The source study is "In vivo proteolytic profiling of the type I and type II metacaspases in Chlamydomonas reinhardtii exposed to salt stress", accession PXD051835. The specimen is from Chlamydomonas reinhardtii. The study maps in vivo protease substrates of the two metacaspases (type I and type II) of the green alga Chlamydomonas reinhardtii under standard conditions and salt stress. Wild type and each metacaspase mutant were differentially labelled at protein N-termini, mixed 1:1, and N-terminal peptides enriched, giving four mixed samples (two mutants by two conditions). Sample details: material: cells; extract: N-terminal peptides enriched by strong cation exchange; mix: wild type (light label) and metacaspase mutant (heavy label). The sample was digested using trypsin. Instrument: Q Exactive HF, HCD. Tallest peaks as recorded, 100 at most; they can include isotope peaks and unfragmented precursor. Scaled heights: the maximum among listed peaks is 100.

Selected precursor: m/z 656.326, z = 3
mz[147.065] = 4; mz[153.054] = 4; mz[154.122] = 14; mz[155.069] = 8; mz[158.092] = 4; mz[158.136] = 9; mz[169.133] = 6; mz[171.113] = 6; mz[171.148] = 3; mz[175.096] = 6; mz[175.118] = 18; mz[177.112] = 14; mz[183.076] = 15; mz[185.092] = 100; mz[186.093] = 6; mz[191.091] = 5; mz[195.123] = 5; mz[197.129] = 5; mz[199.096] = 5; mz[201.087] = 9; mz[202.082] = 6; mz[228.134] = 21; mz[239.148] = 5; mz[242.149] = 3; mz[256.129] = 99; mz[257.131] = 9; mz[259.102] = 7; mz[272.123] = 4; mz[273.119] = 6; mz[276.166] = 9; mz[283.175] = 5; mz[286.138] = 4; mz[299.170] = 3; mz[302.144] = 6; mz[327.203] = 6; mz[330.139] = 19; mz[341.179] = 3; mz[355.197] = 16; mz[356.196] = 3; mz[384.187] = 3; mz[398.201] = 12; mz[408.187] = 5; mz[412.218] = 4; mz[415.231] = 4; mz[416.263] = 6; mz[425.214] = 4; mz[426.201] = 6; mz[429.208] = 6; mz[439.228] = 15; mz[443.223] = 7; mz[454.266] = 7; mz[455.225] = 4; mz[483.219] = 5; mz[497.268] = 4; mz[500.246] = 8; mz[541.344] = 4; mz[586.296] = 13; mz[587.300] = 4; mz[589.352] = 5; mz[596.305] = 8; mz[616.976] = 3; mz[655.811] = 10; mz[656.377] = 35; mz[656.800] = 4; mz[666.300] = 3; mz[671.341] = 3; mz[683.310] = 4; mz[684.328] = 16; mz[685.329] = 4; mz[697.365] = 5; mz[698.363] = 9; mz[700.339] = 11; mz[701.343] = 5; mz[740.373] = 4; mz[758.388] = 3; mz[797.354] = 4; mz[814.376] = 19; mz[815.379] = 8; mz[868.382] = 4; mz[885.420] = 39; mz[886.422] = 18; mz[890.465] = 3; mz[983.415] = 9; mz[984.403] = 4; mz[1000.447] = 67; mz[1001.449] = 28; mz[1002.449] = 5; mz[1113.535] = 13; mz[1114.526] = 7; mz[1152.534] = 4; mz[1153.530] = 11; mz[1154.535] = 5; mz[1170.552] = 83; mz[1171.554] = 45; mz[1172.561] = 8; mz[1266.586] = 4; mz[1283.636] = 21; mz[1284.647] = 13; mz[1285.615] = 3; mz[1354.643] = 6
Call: [+42.0106]-AAAVGSNALGIDANNFYTR
Conf.: confident, 99%
Mods: acetylation on the N-terminus
Chemical formula: C85H131N25O29
Bond coverage: 15 of 18
Order not shown by the fragments: A1-A2, S6-A8
Identified fragments:
185.09: b2+
256.13: b3+
1170.55: y10+
1000.45: y8+
1171.55: y10+ 13C
885.42: y7+
1001.45: y8+ 13C
228.13: a3+
1283.64: y11+
330.14: int GSNA
814.38: y6+
175.12: y1+
886.42: y7+ 13C
355.20: b4+
684.33: b8+
439.23: y3+
1284.65: y11+ 13C
586.30: y4+
1113.54: y9+
700.34: y5+
1153.53: y10-NH3+
276.17: y2+
257.13: b3+ 13C
983.42: y8-NH3+
1172.56: y10+ 13C2
815.38: y6+ 13C
259.10: int GSN
202.08: int SN
171.11: int AV
327.20: a4+
273.12: int SNA
186.09: b2+ 13C
1154.54: y10-NH3+ 13C
1002.45: y8+ 13C2
701.34: y5+ 13C
158.09: y1-NH3+
412.22: b5+
797.35: y6-NH3+
685.33: b8+ 13C
587.30: y4+ 13C
683.31: y5-NH3+
286.14: int GID
1152.53: y10-H2O+
356.20: b4+ 13C
299.17: int NAL
242.15: int AAV